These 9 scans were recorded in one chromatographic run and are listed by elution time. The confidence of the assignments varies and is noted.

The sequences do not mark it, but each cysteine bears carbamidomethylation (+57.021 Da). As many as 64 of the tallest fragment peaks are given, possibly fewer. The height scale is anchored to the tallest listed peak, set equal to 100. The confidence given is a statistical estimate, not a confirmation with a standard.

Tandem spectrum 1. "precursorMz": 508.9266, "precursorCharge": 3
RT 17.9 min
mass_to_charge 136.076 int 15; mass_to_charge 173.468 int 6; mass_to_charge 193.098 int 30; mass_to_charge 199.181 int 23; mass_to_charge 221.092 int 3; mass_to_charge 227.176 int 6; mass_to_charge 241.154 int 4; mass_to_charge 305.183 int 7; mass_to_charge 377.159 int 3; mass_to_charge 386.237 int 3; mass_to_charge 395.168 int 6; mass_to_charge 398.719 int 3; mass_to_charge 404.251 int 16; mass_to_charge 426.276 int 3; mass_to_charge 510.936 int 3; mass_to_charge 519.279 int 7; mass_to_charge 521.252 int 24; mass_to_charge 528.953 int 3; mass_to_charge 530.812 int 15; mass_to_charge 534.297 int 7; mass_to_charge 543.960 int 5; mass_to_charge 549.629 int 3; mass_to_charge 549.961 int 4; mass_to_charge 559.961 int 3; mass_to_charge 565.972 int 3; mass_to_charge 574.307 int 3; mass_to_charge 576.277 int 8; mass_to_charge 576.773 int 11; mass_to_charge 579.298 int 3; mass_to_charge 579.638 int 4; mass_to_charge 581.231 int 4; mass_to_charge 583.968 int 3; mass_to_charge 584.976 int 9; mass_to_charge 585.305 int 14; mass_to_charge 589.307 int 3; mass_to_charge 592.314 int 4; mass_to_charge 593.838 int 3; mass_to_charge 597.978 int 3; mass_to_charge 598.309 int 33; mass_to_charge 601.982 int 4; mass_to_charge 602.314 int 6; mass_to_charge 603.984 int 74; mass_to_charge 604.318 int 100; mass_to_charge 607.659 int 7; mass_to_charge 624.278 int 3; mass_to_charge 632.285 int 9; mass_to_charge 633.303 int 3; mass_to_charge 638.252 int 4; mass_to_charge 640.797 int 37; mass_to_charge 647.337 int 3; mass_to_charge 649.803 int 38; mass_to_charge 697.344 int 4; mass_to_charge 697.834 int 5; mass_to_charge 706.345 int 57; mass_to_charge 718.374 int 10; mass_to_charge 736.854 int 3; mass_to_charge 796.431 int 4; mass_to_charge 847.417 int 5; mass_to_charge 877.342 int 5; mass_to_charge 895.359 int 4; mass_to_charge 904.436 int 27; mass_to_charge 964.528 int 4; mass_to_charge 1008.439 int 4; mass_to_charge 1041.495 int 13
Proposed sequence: LLEQHGEAQDVGTK
Conf.: tentative, 50%
Competing matches: ILEQHGEAQDVGTK - tentative, 50%
Fragment assignments, taking the likeliest candidate: y13^2 = 706.345, y12^2 = 649.803, y12-H2O^2 = 640.797, y9 = 904.436, y10^2 = 521.252, a2 = 199.181, y4 = 404.251, y10 = 1041.495, y11-NH3^2 = 576.773, y7 = 718.374, y11-H2O^2 = 576.277, y3 = 305.183, y5 = 519.279, b2 = 227.176, int(EQH) = 395.168, y8 = 847.417, y13-NH3^2 = 697.834, y13-H2O^2 = 697.344, y6 = 647.337, int(EQH-H2O) = 377.159, y4-H2O = 386.237

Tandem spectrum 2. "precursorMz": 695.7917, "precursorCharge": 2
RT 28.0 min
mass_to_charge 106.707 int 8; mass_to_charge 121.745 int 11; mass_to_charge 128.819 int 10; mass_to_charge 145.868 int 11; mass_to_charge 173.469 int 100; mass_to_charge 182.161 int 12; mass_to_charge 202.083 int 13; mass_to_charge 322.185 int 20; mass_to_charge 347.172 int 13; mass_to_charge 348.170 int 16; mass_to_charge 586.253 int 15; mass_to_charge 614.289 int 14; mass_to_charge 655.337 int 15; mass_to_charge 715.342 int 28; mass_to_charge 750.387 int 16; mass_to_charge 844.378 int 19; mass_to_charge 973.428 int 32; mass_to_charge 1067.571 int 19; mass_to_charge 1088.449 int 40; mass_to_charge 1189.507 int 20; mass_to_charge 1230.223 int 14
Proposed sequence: SNTDEETYEFR
Conf.: confident, 99%
Competing matches: none close
Chemical formula: C58H83N15O25
Residues whose order the peaks leave open: S1-N2, Y8-E9, F10-R11
Fragment assignments: y8 = 1088.449, y7 = 973.428, y5 = 715.342, y9 = 1189.507, y2 = 322.185, y6 = 844.378, y9-H2O^2 = 586.253, y4 = 614.289, b2 = 202.083

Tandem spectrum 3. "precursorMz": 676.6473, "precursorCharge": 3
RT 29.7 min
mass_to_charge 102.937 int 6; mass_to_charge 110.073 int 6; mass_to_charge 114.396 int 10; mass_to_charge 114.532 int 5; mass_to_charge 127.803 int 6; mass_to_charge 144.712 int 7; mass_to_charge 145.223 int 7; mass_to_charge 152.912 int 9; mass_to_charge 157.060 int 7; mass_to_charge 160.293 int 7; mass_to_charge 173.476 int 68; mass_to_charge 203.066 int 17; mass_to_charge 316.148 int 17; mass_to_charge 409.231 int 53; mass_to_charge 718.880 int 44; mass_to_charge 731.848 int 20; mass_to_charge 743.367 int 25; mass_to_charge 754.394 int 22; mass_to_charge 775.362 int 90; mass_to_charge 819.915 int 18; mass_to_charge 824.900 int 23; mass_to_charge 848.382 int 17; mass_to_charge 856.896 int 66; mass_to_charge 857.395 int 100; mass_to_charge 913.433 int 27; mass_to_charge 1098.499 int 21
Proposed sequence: SDLYSINHGQLEM(ox)DPHR
Conf.: fairly confident, 90%
Competing matches: none close
Chemical formula: C85H130N26O30S
Residues whose order the peaks leave open: S1-D2, I6-H8, G9-D14, P15-R17
Fragment assignments: y14^2 M+1 = 857.395, y13^2 = 775.362, y14^2 = 856.896, y3 = 409.231, y13-CH4SO^2 = 743.367, y14-CH4SO^2 = 824.900, y9 = 1098.499, y12^2 = 731.848, b3 = 316.148, b2 = 203.066, y14-NH3^2 = 848.382, H immonium = 110.073

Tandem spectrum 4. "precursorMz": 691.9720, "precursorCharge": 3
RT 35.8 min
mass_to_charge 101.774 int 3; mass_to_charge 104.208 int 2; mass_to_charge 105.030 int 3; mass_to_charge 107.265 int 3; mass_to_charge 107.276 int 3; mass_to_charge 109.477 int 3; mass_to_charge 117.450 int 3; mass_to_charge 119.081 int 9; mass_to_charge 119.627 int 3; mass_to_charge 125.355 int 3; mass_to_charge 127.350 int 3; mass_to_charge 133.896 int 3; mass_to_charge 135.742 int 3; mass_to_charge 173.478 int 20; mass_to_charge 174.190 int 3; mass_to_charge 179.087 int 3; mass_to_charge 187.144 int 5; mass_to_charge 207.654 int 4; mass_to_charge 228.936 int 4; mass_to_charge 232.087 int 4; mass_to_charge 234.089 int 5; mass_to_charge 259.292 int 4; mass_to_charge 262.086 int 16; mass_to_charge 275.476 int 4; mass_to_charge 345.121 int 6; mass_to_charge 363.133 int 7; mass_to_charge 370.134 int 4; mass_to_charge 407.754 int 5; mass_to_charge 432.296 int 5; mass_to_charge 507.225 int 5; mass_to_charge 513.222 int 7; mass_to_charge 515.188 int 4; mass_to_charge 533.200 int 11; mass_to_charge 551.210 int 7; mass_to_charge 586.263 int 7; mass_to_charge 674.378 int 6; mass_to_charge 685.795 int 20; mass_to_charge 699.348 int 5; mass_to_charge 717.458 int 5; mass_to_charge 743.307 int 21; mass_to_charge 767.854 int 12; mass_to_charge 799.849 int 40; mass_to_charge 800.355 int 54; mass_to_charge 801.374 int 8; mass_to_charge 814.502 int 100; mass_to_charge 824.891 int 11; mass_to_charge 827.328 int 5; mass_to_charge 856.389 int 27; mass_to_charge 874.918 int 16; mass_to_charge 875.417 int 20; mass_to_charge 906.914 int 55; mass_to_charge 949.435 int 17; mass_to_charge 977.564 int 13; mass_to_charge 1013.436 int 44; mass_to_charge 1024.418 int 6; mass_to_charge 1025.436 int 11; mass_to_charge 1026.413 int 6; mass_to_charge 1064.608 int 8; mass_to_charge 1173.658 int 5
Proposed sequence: TCTILDYGHPDGYTSM(ox)AR
Conf.: fairly confident, 90%
Competing matches: none close
Chemical formula: C87H132N24O31S2
Residues whose order the peaks leave open: T1-C2, Y7-H9, P10-R18
Fragment assignments: y16^2 = 906.914, y14^2 M+1 = 800.355, y9 = 1013.436, y14^2 = 799.849, y15^2 = 856.389, y13^2 = 743.307, y12^2 = 685.795, y16-CH4SO^2 M+1 = 875.417, y9-CH4SO = 949.435, b2 = 262.086, y16-CH4SO^2 = 874.918, y14-CH4SO^2 = 767.854, b3 = 363.133, b3-H2O = 345.121, a2 = 234.089, y9^2 = 507.225

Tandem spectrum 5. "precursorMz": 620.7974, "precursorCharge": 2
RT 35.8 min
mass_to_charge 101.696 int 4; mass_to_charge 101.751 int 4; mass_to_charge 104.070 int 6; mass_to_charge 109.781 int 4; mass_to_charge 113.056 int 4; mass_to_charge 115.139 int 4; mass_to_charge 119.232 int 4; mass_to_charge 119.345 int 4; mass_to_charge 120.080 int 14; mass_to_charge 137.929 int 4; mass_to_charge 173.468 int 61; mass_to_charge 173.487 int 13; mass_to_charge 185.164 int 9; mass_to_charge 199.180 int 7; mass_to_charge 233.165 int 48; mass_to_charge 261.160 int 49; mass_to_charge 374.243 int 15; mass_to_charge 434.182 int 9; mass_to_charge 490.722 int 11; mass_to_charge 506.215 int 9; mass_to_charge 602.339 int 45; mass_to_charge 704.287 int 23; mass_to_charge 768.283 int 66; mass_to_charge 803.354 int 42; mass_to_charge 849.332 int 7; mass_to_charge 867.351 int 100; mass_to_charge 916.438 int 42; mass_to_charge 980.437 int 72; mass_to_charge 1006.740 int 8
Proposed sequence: FLIVM(ox)DDESR
Conf.: fairly confident, 90%
Competing matches: none close
Chemical formula: C53H85N13O19S
Residues whose order the peaks leave open: F1-L2, M5-D6, D7-R10
Fragment assignments: y7 = 867.351, y8 = 980.437, y6 = 768.283, b2 = 261.160, a2 = 233.165, b5-H2O = 602.339, y7-CH4SO = 803.354, y8-CH4SO = 916.438, y6-CH4SO = 704.287, b3 = 374.243, F immonium = 120.080, y8^2 = 490.722, y7^2 = 434.182, y4 = 506.215, y7-H2O = 849.332

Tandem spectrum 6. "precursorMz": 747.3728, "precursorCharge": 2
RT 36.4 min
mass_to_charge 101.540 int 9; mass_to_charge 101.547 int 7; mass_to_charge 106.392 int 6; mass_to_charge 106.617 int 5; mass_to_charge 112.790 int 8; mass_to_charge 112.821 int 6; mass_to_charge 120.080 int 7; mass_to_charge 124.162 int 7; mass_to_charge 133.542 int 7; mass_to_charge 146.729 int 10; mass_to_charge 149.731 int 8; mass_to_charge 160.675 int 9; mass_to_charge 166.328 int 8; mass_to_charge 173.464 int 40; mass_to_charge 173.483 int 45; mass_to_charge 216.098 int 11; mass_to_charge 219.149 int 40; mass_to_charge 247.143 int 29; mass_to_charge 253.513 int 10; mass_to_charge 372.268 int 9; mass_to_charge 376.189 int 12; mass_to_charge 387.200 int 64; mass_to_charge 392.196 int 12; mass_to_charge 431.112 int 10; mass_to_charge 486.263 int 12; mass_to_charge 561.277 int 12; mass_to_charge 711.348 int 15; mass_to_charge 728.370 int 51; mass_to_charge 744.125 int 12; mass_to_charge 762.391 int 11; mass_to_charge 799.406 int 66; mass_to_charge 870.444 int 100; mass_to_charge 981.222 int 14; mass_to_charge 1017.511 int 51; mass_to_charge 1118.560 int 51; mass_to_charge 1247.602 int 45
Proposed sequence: FVETFAAQNVPDR
Conf.: confident, 99%
Competing matches: none close
Chemical formula: C67H100N18O21
Residues whose order the peaks leave open: F1-V2, Q8-N9, P11-R13
Fragment assignments: y8 = 870.444, y7 = 799.406, y3 = 387.200, y6 = 728.370, y9 = 1017.511, y10 = 1118.560, y11 = 1247.602, a2 = 219.149, b2 = 247.143, y6-NH3 = 711.348, y4 = 486.263, b3 = 376.189, F immonium = 120.080

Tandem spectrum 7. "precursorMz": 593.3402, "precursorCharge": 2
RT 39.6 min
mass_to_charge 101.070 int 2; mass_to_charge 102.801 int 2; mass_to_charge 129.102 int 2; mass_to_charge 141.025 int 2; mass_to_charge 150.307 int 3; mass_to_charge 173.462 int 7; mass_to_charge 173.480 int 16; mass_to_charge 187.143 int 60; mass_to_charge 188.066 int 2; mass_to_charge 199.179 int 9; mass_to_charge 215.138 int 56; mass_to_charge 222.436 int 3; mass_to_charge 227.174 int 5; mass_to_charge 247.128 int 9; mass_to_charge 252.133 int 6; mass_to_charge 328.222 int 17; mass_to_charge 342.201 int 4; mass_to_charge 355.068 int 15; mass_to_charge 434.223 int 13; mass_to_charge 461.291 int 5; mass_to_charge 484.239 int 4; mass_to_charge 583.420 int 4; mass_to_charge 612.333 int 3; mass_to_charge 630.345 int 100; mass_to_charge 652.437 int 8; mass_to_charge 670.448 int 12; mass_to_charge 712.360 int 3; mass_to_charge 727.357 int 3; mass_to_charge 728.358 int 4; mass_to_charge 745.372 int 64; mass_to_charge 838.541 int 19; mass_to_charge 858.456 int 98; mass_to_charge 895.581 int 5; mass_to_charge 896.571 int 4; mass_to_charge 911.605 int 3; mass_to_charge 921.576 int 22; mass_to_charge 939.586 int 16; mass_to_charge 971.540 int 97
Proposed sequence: TLILDPVTGEK
Conf.: confident, 99%
Competing matches: none close
Chemical formula: C53H92N12O18
Residues whose order the peaks leave open: T1-L2, P6-V7, T8-K11
Fragment assignments: y6 = 630.345, y8 = 858.456, y9 = 971.540, y7 = 745.372, a2 = 187.143, b2 = 215.138, b3 = 328.222, y4 = 434.223, int(LI-CO) = 199.179, int(LI) = 227.174, int(PVTGE) = 484.239, int(ILD) = 342.201, y6-H2O = 612.333, y7-H2O = 727.357, y1-H2O = 129.102

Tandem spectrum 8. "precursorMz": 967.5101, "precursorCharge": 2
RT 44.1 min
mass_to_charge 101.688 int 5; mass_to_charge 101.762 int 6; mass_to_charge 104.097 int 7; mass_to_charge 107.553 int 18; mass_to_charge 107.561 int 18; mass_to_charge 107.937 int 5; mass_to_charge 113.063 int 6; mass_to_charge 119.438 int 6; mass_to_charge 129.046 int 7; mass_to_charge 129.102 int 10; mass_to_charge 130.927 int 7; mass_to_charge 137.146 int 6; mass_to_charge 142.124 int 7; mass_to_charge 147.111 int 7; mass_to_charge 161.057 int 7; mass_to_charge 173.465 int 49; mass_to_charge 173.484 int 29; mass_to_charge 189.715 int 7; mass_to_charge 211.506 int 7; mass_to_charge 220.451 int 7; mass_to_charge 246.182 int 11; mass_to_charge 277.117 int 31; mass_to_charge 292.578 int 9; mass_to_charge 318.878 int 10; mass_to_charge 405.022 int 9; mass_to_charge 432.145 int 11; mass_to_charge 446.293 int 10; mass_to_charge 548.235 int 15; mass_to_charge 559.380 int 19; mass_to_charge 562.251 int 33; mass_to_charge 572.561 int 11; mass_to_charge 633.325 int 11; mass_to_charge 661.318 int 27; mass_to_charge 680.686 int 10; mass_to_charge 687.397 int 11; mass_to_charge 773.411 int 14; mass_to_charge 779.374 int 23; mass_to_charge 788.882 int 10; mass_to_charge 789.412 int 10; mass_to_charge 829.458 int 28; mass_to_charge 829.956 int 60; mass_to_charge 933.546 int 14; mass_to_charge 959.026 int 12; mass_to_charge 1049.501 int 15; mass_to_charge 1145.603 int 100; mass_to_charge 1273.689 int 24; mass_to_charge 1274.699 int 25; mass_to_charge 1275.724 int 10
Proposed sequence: FEIGDVKPTESGDLSIVK
Conf.: fairly confident, 90%
Competing matches: none close
Chemical formula: C86H140N20O30
Residues whose order the peaks leave open: F1-E2, I3-D5, P8-D13, S15-I16
Fragment assignments: y11 = 1145.603, b5 = 562.251, b2 = 277.117, y16^2 = 829.458, b6 = 661.318, y12 M+1 = 1274.699, y12 = 1273.689, b15-H2O^2 = 779.374, y5 = 559.380, a6 = 633.325, y2 = 246.182, y1-H2O = 129.102, y4 = 446.293, b7 = 789.412, y1 = 147.111

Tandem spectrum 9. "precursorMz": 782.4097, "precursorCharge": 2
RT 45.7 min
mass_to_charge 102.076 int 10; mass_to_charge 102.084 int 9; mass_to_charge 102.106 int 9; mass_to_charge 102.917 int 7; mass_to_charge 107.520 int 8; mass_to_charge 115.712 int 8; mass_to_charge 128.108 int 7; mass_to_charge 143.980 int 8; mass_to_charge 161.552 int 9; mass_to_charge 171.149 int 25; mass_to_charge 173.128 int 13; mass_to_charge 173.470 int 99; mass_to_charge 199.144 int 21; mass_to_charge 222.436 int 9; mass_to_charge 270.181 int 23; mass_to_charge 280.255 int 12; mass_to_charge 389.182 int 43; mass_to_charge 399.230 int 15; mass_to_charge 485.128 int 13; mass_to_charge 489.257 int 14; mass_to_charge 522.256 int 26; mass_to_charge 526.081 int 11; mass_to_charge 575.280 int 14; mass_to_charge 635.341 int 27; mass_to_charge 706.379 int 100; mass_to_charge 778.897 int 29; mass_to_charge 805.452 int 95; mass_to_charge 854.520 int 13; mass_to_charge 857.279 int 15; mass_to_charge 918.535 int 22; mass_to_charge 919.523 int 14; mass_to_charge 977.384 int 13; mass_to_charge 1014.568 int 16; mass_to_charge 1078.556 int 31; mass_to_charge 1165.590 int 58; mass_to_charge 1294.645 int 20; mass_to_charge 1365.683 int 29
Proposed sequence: VVAESCIVALDM(ox)IK
Conf.: confident, 99%
Competing matches: none close
Chemical formula: C67H118N16O22S2
Residues whose order the peaks leave open: D11-K14
Fragment assignments: y6 = 706.379, y7 = 805.452, y10 = 1165.590, y9 = 1078.556, y12 = 1365.683, y5 = 635.341, y4 = 522.256, a2 = 171.149, b3 = 270.181, y8 = 918.535, b2 = 199.144, y11 = 1294.645, y9-CH4SO = 1014.568, b4 = 399.230

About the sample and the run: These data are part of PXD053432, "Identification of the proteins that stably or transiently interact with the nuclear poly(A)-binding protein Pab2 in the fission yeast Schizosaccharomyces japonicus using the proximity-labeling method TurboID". Biological source: Schizosaccharomyces japonicus. Sample conditions: material: vegetative cells; genotype: parental strain (untagged); treatment: no bait (parental control); extract: streptavidin enrichment of biotinylated proteins. Digestion: trypsin. Instrument: Orbitrap Fusion, HCD.